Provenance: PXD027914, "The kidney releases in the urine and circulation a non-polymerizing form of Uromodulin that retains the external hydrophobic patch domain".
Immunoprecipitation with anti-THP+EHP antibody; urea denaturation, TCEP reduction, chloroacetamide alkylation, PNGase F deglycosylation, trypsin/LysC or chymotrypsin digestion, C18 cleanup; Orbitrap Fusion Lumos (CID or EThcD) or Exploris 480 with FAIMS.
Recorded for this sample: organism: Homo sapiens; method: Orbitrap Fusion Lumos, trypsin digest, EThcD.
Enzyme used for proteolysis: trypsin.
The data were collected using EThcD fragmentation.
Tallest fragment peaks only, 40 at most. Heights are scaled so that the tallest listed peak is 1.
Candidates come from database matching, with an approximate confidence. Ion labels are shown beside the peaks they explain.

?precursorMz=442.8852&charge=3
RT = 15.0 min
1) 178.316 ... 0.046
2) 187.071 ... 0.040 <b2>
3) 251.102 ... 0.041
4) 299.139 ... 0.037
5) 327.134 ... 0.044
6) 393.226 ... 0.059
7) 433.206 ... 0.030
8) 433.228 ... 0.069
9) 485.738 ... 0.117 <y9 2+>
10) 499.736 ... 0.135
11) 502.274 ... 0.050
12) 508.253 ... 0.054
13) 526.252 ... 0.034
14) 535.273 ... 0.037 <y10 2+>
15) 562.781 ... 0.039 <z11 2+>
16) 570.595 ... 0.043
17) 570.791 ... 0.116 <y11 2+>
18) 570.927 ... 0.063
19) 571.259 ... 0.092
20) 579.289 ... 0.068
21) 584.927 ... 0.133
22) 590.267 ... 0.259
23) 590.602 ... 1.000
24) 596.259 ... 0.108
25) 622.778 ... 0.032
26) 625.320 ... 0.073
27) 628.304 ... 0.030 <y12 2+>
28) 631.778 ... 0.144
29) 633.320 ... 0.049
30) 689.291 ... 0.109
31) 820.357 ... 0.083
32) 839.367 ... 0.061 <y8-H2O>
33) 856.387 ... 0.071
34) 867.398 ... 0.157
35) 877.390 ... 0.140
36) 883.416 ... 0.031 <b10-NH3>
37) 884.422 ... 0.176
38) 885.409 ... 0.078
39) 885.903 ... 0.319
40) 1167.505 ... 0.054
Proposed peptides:
1) ADAVINAASSDHR (fairly high)
Modifications: none; Mass error: +1.0 ppm; Explained intensity: 11%; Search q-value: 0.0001; Precursor neutral mass: 1325.634 Da; Order not fixed by the main ion series: I5-R13